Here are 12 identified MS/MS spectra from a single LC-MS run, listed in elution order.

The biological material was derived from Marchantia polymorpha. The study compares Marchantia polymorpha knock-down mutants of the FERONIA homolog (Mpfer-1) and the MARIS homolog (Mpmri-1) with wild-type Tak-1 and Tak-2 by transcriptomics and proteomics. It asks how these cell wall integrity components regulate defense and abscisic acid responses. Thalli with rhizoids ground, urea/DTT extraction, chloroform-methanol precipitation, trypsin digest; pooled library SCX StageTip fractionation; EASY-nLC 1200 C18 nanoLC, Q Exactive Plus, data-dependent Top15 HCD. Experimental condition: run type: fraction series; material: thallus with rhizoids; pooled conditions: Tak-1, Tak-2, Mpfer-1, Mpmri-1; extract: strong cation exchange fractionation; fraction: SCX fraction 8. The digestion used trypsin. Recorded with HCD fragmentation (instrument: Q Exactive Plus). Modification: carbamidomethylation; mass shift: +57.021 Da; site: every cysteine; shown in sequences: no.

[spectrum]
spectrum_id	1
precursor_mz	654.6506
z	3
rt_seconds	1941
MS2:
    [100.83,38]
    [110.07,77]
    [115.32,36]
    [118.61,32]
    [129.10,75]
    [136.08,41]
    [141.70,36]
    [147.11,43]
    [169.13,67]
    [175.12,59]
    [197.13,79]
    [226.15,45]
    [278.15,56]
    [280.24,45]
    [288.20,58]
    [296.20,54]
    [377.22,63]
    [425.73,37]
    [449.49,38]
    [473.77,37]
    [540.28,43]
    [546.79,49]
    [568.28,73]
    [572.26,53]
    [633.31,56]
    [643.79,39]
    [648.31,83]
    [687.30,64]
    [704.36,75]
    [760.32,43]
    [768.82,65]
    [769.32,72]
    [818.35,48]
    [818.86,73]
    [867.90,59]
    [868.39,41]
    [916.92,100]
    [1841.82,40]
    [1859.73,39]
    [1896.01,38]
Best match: KPVVYSGGGCNHASEELR via the M+2 peak
Posterior probability: 99%
Other contenders: none in contention
Mods: only the fixed ones
Bonds covered: 9 of 17
Peak assignments: p-NH3+++ (648.31); immonium H (110.07); y6 (704.36); y14++ M+1 (769.32); y14++ (768.82); y13++ (687.30); y1 (175.12); y16++ (867.90); y2 (288.20); y5 (633.31); internal PVV (296.20); y15++ (818.35); b2 (226.15); y14-NH3++ (760.32); immonium Y (136.08); y12++ (643.79)

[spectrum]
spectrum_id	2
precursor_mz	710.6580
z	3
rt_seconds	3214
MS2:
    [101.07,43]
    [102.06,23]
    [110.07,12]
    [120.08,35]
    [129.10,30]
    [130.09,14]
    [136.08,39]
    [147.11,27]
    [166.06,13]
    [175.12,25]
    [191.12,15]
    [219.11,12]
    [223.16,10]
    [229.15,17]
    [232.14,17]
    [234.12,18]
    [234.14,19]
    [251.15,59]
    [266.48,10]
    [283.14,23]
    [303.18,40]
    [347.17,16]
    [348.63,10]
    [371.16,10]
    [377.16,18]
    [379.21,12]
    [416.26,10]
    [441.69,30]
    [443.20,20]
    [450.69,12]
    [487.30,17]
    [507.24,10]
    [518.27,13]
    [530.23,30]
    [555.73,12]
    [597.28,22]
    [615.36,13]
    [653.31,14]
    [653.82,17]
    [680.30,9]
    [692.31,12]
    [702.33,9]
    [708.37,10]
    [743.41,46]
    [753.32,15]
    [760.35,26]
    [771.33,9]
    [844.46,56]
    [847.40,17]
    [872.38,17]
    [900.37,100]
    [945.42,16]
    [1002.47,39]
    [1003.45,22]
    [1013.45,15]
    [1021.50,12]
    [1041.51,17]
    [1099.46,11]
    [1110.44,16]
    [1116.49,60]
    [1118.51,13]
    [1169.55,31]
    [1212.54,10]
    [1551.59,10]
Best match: GRGGDSPGSEINGGQYDFTSK via the M+1 peak
Posterior probability: 99%
Other contenders: none in contention
Mods: none
Bonds covered: 11 of 20
From protein: Serine/threonine-protein phosphatase 2A 55 kDa regulatory subunit B (AXG93_1054s1300, A0A176WPA0)
Position in protein: 476-496
Protein's organism: Marchantia polymorpha
Peak assignments: b10 (900.37); y10 (1116.49); immonium Q (101.07); immonium Y (136.08); y9 (1002.47); immonium F (120.08); b6 (530.23); y1-H2O (129.10); b10-H2O++ (441.69); y1 (147.11); y6 (760.35); immonium E (102.06); y5 (597.28); b5 (443.20); y2 (234.14); b9-H2O++ (377.16); a10 (872.38); y8 (945.42); b9-H2O (753.32); b11 (1013.45); y1-NH3 (130.09); b12-NH3++ (555.73); b10++ (450.69); y10-NH3 (1099.46); y11-NH3 (1212.54); b11++ (507.24); internal PGSE (371.16); b9 (771.33)

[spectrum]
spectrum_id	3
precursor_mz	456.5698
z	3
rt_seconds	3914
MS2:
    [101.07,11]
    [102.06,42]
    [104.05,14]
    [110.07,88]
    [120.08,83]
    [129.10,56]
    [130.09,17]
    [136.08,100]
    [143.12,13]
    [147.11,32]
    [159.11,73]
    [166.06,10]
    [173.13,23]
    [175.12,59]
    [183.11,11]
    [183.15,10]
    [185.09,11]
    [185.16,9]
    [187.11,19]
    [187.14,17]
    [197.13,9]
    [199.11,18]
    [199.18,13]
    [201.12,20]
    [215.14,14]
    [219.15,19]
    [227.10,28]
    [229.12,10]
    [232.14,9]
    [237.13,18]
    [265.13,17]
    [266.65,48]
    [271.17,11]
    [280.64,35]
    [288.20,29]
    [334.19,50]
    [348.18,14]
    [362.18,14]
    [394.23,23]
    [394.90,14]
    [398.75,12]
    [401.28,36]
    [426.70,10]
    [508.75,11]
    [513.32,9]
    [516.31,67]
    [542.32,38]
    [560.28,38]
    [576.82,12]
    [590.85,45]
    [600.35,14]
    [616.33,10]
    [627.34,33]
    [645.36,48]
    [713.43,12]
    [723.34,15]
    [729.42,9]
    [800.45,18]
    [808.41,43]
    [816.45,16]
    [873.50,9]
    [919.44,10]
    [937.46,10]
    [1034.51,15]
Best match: PVHPEYEDLLR
Posterior probability: 99%
Other contenders: none in contention
Mods: none
Bonds covered: 9 of 10
Peak assignments: immonium Y (136.08); immonium H (110.07); y4 (516.31); y1 (175.12); b3 (334.19); y5 (645.36); y6 (808.41); immonium E (102.06); b5 (560.28); y3 (401.28); b5++ (280.64); y5-H2O (627.34); y2 (288.20); internal PE (227.10); internal DL-CO (201.12); internal PE-CO (199.11); internal VH (237.13); y8 (1034.51); b6 (723.34); b6++ (362.18); y8-H2O++ (508.75); y2-NH3 (271.17); y7 (937.46); y7-H2O (919.44); internal DL (229.12); b7++ (426.70); b2 (197.13)

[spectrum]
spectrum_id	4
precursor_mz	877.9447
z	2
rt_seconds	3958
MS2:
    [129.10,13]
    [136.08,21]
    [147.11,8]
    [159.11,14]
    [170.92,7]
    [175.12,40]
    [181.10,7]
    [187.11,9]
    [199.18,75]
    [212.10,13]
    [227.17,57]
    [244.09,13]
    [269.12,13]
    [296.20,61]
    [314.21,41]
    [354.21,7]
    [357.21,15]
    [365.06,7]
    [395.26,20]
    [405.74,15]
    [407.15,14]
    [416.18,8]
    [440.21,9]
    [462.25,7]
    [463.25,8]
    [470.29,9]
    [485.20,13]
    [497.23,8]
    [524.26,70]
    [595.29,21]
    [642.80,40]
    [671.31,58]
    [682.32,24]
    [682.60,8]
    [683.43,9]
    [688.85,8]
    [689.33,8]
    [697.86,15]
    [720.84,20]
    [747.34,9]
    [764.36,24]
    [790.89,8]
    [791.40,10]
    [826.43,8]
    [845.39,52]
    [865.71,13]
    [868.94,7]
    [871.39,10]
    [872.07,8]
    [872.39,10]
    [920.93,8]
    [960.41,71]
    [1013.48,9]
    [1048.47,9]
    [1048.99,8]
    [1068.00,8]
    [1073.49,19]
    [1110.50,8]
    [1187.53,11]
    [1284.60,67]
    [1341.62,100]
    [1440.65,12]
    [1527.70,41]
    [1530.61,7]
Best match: IISVGPNIDYSAPHDR via the M+1 peak
Posterior probability: 99%
Other contenders: none in contention
Mods: none
Bonds covered: 12 of 15
From protein: GST C-terminal domain-containing protein (AXG93_369s1470, A0A176VTV8)
Position in protein: 358-373
Protein's organism: Marchantia polymorpha
Peak assignments: y12 (1341.62); a2 (199.18); y8 (960.41); y4 (524.26); y11 (1284.60); b3-H2O (296.20); y12++ (671.31); b2 (227.17); y7 (845.39); b3 (314.21); y14 (1527.70); y11++ (642.80); y1 (175.12); y6 (682.32); y14++ (764.36); y5 (595.29); immonium Y (136.08); b4-H2O (395.26); y13++ (720.84); y9 (1073.49); internal ISVG (357.21); internal SV-CO (159.11); internal GPN (269.12); internal PN (212.10); y10 (1187.53); internal SV (187.11); b5 (470.29); internal PNID (440.21); p-NH3++ (868.94)

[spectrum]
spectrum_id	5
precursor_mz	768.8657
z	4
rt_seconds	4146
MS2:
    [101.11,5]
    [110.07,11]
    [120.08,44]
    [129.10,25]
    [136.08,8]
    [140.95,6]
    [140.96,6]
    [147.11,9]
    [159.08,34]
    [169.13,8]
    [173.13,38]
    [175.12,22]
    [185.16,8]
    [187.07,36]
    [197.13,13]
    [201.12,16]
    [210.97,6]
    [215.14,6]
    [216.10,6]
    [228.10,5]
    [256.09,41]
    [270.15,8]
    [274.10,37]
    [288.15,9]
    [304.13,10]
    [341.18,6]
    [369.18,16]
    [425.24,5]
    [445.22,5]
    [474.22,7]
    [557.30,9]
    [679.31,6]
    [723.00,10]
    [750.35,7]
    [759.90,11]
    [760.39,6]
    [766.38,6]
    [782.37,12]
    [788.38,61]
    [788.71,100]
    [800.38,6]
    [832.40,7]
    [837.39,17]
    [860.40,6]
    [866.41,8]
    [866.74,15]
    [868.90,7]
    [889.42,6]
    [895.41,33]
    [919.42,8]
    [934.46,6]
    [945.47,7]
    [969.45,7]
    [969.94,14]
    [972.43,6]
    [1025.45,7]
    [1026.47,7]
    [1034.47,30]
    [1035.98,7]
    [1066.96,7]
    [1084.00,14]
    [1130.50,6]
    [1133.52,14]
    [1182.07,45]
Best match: DASISSFPVVETTHKDNICHTVECPAR via the M+2 peak
Posterior probability: 99%
Other contenders: none in contention
Mods: only the fixed ones
Bonds covered: 16 of 26
From protein: phosphoribosylaminoimidazole carboxylase (AXG93_2062s1180, A0A176VEU2)
Position in protein: 305-331
Protein's organism: Marchantia polymorpha
Peak assignments: y20+++ M+1 (788.71); y20+++ (788.38); y20++ (1182.07); immonium F (120.08); b3-H2O (256.09); internal SI-CO (173.13); b3 (274.10); b2 (187.07); a2 (159.08); y23+++ (895.41); y17++ (1034.47); y1 (175.12); y21+++ (837.39); b4-H2O (369.18); internal SI (201.12); y22+++ M+1 (866.74); y16++ (969.94); y18++ (1084.00); y19++ (1133.52); internal PV (197.13); immonium H (110.07); y18+++ (723.00); internal SIS (288.15); y22+++ (866.41); y15++ (919.42); internal PV-CO (169.13); internal SIS-H2O (270.15); y8 (969.45); y14++ (868.90); y7 (832.40); b5 (474.22); y17-H2O++ (1025.45); y14-NH3++ (860.40); y13++ (800.38); immonium K (101.11); internal PVVE (425.24)

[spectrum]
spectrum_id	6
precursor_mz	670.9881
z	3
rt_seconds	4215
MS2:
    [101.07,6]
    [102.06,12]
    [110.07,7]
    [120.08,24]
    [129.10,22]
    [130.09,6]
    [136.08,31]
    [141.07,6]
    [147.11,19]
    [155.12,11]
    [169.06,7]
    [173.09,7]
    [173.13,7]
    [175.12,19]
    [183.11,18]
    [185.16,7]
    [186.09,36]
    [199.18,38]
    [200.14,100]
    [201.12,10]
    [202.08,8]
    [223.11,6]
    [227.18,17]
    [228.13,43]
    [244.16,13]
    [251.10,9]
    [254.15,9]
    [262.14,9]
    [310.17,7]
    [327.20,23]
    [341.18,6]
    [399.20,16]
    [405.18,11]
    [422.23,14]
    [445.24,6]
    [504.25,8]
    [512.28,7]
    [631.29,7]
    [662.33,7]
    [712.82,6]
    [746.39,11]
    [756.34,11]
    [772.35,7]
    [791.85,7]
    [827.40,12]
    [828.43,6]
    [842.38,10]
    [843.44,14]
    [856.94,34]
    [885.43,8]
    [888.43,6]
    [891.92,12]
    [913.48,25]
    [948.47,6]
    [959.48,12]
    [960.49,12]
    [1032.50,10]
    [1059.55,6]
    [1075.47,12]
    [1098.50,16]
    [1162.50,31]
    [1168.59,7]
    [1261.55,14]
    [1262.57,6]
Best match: NLVTASYVSSEM(ox)EALHDK via the M+1 peak
Posterior probability: 99%
Other contenders: none in contention
Mods: oxidation on M12
Bonds covered: 12 of 17
From protein: Uncharacterized protein (AXG93_3524s1170, A0A176WU26)
Position in protein: 737-754
Protein's organism: Marchantia polymorpha
Peak assignments: a2 (200.14); b2 (228.13); immonium Y (136.08); y10 (1162.50); b3 (327.20); y1-H2O (129.10); y1 (147.11); internal VT-H2O (183.11); y10-CH4SO (1098.50); y3 (399.20); immonium E (102.06); y9 (1075.47); y13++ (756.34); internal VT (201.12); y15++ (842.38); internal SY (251.10); y2 (262.14); b3-NH3 (310.17); y4 (512.28); internal TA (173.09); immonium H (110.07); internal VT-CO (173.13); y14++ (791.85); y11++ (631.29); y1-NH3 (130.09); internal SY-CO (223.11); y12++ (712.82)

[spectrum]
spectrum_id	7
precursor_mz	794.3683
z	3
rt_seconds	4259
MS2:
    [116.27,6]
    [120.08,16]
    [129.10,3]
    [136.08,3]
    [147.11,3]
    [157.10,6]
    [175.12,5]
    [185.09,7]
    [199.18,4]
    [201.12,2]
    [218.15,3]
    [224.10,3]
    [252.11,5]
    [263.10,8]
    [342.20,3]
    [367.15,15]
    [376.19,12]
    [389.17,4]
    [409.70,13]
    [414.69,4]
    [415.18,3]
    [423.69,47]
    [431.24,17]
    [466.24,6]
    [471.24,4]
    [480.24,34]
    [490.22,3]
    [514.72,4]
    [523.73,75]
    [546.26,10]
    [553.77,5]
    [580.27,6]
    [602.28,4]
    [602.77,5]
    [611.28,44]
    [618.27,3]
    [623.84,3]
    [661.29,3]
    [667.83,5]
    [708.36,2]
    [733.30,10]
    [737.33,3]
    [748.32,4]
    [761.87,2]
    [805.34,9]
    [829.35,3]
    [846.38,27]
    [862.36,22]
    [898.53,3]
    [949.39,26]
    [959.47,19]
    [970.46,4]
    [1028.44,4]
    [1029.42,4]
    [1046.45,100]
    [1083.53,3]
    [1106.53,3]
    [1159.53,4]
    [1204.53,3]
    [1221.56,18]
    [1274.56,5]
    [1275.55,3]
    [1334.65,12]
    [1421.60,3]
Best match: NHHTQDLIFDLPSGGSDDGQAR via the M+1 peak
Posterior probability: 99%
Other contenders: none in contention
Mods: none
Bonds covered: 18 of 21
From protein: Uncharacterized protein (AXG93_209s1050, A0A176VHA8)
Position in protein: 352-373
Protein's organism: Marchantia polymorpha
Peak assignments: y11 (1046.45); y11++ (523.73); b7++ (423.69); b10++ (611.28); b8++ (480.24); b7 (846.38); y10 (949.39); y9 (862.36); b8 (959.47); b10 (1221.56); y4 (431.24); immonium F (120.08); b6++ (367.15); b11 (1334.65); internal IFD (376.19); y5 (546.26); b6 (733.30); y8 (805.34); internal FD (263.10); internal PS (185.09); y12++ (580.27); internal PS-CO (157.10); y1 (175.12); b11++ (667.83); b9++ (553.77); b2 (252.11); y13 (1274.56); b10-NH3++ (602.77); y11-NH3 (1029.42); y11-H2O (1028.44); y12 (1159.53); y11-H2O++ (514.72); y7 (748.32); b3 (389.17); b8-H2O++ (471.24); b7-H2O++ (414.69); b10-H2O++ (602.28); internal DLI (342.20); b7-NH3++ (415.18); b9 (1106.53); b7-NH3 (829.35); b4 (490.22); b10-NH3 (1204.53); b5 (618.27); y6 (661.29)

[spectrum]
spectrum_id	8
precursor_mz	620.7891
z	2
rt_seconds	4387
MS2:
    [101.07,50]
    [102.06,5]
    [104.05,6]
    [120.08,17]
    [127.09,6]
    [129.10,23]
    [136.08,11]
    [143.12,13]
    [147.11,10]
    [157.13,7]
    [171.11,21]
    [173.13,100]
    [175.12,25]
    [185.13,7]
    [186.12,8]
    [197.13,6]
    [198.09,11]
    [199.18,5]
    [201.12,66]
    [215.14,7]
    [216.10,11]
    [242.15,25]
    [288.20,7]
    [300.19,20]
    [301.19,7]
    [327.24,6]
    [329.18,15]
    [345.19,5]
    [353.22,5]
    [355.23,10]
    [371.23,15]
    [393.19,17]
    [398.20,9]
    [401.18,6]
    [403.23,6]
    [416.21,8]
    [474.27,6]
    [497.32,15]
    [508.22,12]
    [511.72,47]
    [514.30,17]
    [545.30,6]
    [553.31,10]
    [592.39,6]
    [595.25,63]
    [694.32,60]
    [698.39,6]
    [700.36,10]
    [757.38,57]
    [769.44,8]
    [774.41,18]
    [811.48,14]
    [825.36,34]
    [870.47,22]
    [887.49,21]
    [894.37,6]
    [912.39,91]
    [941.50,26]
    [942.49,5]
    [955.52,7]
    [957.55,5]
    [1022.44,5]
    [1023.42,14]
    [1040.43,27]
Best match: SLQSMVSDMSR
Posterior probability: 99%
Other contenders: none in contention
Mods: none
Bonds covered: 8 of 10
Termini: one end was not made by the enzyme
Peak assignments: a2 (173.13); y8 (912.39); b2 (201.12); y5 (595.25); y6 (694.32); immonium Q (101.07); y9-H2O++ (511.72); y7 (825.36); y1 (175.12); internal LQ (242.15); y3 (393.19); b3 (329.18); y9-NH3 (1023.42); y4 (508.22); internal QS-H2O (198.09); internal QS (216.10); b4-H2O (398.20); b4 (416.21); a3 (301.19); y8-H2O (894.37); immonium M (104.05); y9-H2O (1022.44)

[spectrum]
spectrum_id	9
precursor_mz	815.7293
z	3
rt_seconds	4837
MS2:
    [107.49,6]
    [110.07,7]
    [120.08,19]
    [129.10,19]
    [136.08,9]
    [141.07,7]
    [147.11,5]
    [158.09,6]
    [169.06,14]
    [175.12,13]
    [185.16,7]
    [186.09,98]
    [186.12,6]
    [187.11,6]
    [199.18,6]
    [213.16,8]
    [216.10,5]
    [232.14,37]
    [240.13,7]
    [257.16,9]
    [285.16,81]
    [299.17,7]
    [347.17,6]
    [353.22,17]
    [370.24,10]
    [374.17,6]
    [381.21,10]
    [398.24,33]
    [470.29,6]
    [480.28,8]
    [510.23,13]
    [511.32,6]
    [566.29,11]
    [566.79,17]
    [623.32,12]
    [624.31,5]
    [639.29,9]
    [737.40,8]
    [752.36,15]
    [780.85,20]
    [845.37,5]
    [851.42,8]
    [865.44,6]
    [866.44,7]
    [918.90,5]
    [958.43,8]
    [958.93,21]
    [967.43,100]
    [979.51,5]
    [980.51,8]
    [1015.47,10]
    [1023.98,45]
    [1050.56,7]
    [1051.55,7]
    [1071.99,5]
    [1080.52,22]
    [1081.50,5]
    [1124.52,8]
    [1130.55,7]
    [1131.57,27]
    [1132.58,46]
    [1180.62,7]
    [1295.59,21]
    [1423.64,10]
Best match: ANVILPFEHQGNGSEVEIYDGR via the M+1 peak
Posterior probability: 90%
Other contenders: none in contention
Mods: none
Bonds covered: 16 of 21
Peak assignments: y17++ (967.43); b2 (186.09); b3 (285.16); b10-NH3 (1132.58); y18++ (1023.98); y2 (232.14); b4 (398.24); y19++ (1080.52); y17-NH3++ (958.93); y12 (1295.59); y14++ (780.85); immonium F (120.08); b10-NH3++ (566.79); y6 (752.36); b2-NH3 (169.06); y4 (510.23); y1 (175.12); y5 (623.32); b4-NH3 (381.21); y13 (1423.64); a4 (370.24); immonium Y (136.08); a3 (257.16); y12-H2O++ (639.29); y7 (851.42); internal VI (213.16); y17-H2O++ (958.43); y10 (1124.52); immonium H (110.07); internal VI-CO (185.16); a2 (158.09); y3 (347.17); internal PFE (374.17); b5 (511.32); y15++ (845.37)

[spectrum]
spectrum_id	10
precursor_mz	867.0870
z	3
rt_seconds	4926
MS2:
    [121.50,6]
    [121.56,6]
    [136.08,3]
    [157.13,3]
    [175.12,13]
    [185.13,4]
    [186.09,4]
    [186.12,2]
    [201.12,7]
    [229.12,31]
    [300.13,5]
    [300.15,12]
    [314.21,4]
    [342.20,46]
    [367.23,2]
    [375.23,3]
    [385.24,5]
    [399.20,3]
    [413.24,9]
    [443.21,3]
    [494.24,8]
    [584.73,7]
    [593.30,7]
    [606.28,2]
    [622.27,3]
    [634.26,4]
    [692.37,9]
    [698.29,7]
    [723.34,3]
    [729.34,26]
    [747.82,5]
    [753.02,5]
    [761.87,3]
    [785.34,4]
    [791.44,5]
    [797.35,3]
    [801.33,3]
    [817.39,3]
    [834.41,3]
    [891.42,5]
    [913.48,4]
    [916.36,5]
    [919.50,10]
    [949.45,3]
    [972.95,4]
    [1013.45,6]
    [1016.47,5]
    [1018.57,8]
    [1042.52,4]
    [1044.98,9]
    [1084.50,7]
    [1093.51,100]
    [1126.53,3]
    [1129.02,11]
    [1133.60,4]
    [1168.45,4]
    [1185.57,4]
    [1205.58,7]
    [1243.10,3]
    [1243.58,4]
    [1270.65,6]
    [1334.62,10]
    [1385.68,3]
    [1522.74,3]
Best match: IDLAPGSYMQHDHDVGAVVVGFDR via the M+1 peak
Posterior probability: 99%
Other contenders: none in contention
Mods: none
Bonds covered: 18 of 23
From protein: phosphoglycolate phosphatase (Mp_1g26280, A0AAF6AUG4)
Position in protein: 211-234
Protein's organism: Marchantia polymorpha
Peak assignments: y20++ (1093.51); b3 (342.20); b2 (229.12); y1 (175.12); internal DLA (300.15); y21++ (1129.02); y9 (919.50); y19++ (1044.98); b4 (413.24); y6 (692.37); y10 (1018.57); y4 (494.24); a2 (201.12); y20-H2O++ (1084.50); y5 (593.30); y12 (1270.65); y16++ (891.42); y21+++ (753.02); y7 (791.44); a4 (385.24); y18++ (1016.47); y17++ (972.95); y22++ (1185.57); a3 (314.21); internal LA (185.13); y11 (1133.60); immonium Y (136.08); y13 (1385.68); y14 (1522.74); internal LA-CO (157.13); y14++ (761.87)

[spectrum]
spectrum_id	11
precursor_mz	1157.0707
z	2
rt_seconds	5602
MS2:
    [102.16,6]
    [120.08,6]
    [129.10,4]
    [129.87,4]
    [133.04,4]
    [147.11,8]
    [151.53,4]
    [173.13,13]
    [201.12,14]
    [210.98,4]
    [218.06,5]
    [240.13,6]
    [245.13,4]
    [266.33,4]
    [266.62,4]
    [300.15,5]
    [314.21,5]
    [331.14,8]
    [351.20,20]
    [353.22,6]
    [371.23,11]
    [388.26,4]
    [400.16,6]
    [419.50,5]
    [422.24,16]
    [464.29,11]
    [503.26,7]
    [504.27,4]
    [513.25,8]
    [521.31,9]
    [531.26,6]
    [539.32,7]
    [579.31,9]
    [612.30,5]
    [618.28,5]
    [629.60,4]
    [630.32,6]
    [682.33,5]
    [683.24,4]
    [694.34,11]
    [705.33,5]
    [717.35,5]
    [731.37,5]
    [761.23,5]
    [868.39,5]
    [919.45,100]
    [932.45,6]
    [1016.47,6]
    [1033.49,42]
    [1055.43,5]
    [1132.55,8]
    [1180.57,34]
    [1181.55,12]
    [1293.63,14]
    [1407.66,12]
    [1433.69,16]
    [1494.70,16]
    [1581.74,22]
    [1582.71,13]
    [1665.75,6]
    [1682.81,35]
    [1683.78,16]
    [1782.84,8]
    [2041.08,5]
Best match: SILGCVTSSNLFNPQDDLGFK via the M+1 peak
Posterior probability: 99%
Other contenders: none in contention
Mods: only the fixed ones
Bonds covered: 16 of 20
From protein: Uncharacterized protein (AXG93_673s1050, A0A176WI98)
Position in protein: 488-508
Protein's organism: Marchantia polymorpha
Peak assignments: y8 (919.45); y9 (1033.49); y15 (1682.81); y10 (1180.57); y14 (1581.74); y3 (351.20); y13 (1494.70); y11 (1293.63); b2 (201.12); a2 (173.13); b4 (371.23); y4 (464.29); y6 (694.34); y5 (579.31); y1 (147.11); internal LGC (331.14); b11 (1132.55); b5-H2O (513.25); a5 (503.26); y15-NH3 (1665.75); y9-NH3 (1016.47); b6 (630.32); immonium F (120.08); b5 (531.26); b4-H2O (353.22); internal GC (218.06); b3 (314.21); b7 (731.37); y1-H2O (129.10); immonium C(cam) (133.04)

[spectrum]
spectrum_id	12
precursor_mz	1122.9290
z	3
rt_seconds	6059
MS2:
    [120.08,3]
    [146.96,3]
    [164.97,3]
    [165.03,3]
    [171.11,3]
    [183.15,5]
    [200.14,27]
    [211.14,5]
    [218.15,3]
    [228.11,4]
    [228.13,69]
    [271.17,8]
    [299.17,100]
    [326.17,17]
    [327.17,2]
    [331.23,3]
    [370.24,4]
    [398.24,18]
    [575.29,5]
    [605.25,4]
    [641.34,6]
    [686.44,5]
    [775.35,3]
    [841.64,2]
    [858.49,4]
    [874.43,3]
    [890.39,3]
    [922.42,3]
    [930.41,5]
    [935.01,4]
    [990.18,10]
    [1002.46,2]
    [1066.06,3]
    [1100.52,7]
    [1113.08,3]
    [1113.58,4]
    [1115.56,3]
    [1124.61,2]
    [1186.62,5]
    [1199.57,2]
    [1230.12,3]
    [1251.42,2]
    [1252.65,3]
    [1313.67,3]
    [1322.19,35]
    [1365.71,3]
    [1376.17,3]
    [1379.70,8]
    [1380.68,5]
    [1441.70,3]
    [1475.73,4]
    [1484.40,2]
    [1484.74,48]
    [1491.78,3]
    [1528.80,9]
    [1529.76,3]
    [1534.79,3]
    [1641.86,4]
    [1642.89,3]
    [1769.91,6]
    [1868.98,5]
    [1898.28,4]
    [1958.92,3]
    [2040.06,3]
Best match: NIAVPLDPSSFADAVVQIYLEHQGDLELIAK via the M+1 peak
Posterior probability: 99%
Other contenders: none in contention
Mods: none
Bonds covered: 18 of 30
Peak assignments: b3 (299.17); b2 (228.13); y27++ (1484.74); y24++ (1322.19); a2 (200.14); b4 (398.24); internal PLD (326.17); y13 (1528.80); y25++ (1379.70); a3 (271.17); y15 (1769.91); y16 (1868.98); y6 (686.44); internal PL-CO (183.15); internal PL (211.14); b14-H2O (1380.68); y21++ (1186.62); y27-H2O++ (1475.73); y16++ (935.01); internal PSSFAD (605.25); y20++ M+1 (1113.58); y8 (858.49); y14 (1641.86); a4 (370.24); y12 (1365.71); y11 (1252.65); immonium F (120.08); y24-NH3++ (1313.67); y3 (331.23); y22++ (1230.12); internal AV (171.11); y2 (218.15); y20++ (1113.08)